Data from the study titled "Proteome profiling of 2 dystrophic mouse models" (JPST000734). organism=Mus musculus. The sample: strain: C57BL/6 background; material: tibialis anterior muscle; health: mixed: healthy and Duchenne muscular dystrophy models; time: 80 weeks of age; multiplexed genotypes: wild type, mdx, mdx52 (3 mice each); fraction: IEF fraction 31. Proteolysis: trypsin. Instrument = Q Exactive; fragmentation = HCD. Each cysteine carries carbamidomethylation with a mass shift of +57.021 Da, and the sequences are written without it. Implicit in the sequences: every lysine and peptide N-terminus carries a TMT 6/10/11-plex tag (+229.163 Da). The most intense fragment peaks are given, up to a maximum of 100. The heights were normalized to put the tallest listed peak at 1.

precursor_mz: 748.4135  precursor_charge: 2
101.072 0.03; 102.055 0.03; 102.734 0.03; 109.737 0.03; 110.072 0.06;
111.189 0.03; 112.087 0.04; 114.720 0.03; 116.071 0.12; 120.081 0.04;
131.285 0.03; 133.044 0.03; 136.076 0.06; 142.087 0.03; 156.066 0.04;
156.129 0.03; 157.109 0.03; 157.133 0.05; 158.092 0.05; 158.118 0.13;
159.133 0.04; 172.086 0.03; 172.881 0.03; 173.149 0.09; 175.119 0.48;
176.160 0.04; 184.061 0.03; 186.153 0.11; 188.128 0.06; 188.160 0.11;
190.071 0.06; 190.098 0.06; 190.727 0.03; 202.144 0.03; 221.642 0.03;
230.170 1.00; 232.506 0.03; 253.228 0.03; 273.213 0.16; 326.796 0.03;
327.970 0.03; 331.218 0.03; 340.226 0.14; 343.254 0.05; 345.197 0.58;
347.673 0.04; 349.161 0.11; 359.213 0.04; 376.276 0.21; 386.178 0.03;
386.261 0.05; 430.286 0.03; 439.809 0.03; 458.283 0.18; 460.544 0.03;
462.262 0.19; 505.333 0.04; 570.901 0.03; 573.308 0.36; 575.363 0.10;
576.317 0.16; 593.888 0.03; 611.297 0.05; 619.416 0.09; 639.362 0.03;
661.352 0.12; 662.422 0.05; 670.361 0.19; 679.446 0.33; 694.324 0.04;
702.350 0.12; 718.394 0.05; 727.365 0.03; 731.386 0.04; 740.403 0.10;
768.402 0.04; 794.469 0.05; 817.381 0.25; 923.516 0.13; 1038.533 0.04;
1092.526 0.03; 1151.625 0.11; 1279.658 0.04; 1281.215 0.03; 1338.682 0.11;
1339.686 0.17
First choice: DIDEDFKR (confidence 0.99)
Bonds covered: 6 of 7 | Protein's organism: Mus musculus | Residues the ladder does not order: F6-K7
Interpreted peaks:
- imm(E), 102.055
- imm(R-NH3), 112.087
- imm(F), 120.081
- y1-H2O, 157.109
- y1-NH3, 158.092
- y1, 175.119
- intact tag, 230.170
- b1, 345.197
- a2, 430.286
- b2, 458.283
- y5(2+), 462.262
- FK internal, 505.333
- b3, 573.308
- y7(2+), 576.317
- b7(2+), 661.352
- y3-NH3, 662.422
- y3, 679.446
- b4, 702.350
- y4, 794.469
- b5, 817.381
- y5, 923.516
- y6, 1038.533
- y7, 1151.625